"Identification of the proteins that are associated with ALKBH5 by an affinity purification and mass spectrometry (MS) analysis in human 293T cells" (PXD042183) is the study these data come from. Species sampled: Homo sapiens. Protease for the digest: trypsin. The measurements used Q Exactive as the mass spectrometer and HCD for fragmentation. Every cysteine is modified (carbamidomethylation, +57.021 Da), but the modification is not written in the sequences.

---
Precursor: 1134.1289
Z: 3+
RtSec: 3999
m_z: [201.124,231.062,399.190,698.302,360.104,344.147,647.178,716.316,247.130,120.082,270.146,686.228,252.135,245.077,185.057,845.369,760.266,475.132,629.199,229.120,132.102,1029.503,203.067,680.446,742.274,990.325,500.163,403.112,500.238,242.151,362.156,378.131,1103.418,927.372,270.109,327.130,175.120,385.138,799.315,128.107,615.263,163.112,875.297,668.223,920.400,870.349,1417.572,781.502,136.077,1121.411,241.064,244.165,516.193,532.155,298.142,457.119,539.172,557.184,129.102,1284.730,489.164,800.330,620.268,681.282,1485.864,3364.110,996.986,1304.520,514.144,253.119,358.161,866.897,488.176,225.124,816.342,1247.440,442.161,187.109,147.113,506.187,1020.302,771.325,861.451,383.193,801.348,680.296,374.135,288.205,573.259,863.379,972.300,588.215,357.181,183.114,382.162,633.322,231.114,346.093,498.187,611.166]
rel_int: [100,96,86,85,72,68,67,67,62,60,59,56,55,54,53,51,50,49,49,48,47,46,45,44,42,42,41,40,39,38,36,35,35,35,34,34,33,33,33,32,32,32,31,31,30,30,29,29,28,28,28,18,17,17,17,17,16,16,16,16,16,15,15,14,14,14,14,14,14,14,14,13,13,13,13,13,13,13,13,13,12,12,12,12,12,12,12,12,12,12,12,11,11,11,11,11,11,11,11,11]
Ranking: {"[Acetyl]-INETDTFGPGDDDEIQFDDIGDDDEDIDDI": "40%"}
Interpreted peaks: 399.190 -> b3, 698.302 -> b6-H2O, 360.104 -> internal DDE, 344.147 -> y3-H2O, 716.316 -> b6, 247.130 -> y2, 120.082 -> F immonium, 270.146 -> b2, 252.135 -> b2-H2O, 845.369 -> b7-H2O, 475.132 -> internal DDDE, 229.120 -> y2-H2O, 132.102 -> y1, 500.163 -> internal PGDDD, 403.112 -> internal GDDD, 500.238 -> b4, 242.151 -> a2, 362.156 -> y3, 378.131 -> internal FDD, 270.109 -> internal PGD, 327.130 -> internal GPGD, 385.138 -> internal PGDD, 128.107 -> a1, 615.263 -> b5, 920.400 -> b8, 1121.411 -> y10, 1304.520 -> b12, 253.119 -> b2-NH3, 358.161 -> internal DEI, 506.187 -> internal QFDD, 863.379 -> b7, 382.162 -> b3-NH3